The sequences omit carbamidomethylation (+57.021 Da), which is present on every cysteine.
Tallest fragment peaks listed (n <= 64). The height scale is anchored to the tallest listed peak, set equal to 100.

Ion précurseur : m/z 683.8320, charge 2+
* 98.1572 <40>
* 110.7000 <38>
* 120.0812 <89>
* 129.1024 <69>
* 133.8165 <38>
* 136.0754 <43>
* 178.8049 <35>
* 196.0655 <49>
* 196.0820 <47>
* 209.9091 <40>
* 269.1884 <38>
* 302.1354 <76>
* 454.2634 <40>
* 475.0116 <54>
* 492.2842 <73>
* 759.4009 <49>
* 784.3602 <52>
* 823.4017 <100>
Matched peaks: y4 at 492.2842; y7 +PSM(ox) at 823.4017; b3 +VSD at 302.1354; y1-H2O at 129.1024; y7-CH4SO at 759.4009; imm(F) at 120.0812
Sequences that fit:
* VSDIEPSM(ox)PFTK	0.90
Mods: oxidation on M8 | Share of listed intensity explained: 47% | From protein: Presequence protease, mitochondrial (Pitrm1, Q8K411) | Neutral mass: 1365.649 Da

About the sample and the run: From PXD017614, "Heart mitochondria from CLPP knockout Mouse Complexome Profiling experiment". In terms of species, the sample is from Mus musculus. Sample conditions: material: heart mitochondria; extract: digitonin, BN-PAGE gel slices. Enzyme: trypsin. Data acquired on Q Exactive. These are deconvoluted peaks, so an ion of higher charge, the precursor included, can appear at its 1+ m/z.